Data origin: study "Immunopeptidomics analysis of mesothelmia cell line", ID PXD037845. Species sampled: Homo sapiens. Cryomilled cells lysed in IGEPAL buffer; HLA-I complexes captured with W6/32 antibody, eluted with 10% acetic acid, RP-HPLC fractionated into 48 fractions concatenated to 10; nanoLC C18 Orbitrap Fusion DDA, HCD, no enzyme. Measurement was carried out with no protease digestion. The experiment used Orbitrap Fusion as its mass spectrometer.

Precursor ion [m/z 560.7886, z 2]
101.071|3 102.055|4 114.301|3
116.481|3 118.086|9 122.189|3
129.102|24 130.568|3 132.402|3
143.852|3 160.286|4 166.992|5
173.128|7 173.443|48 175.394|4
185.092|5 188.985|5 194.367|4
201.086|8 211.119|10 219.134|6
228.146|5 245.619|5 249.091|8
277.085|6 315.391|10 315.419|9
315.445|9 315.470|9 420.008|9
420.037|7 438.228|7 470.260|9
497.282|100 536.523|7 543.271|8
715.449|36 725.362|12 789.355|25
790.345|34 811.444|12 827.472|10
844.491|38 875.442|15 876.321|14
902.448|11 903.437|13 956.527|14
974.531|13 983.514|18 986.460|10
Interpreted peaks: imm E = 102.055 | y1 = 118.086 | y2 = 219.134 | a2 = 249.091 | b2 = 277.085 | y6 = 715.449 | b6-CH4SO = 725.362 | b6 = 789.355 | y7 = 844.491 | b7 = 902.448 | b8-NH3 = 986.460
Best match: M(+15.99)EEIRNLTV
Confidence in the match: high, 99%
Modified residues: oxidation on M1
Elemental formula: C46H81N13O17S
Mass error: +2.9 ppm
Bond coverage: 5 of 8
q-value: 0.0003
Protein: Nuclear transcription factor Y subunit gamma (NFYC, Q13952)
Neutral mass: 1119.563 Da
Order not shown by the fragments: M1-E2, I4-N6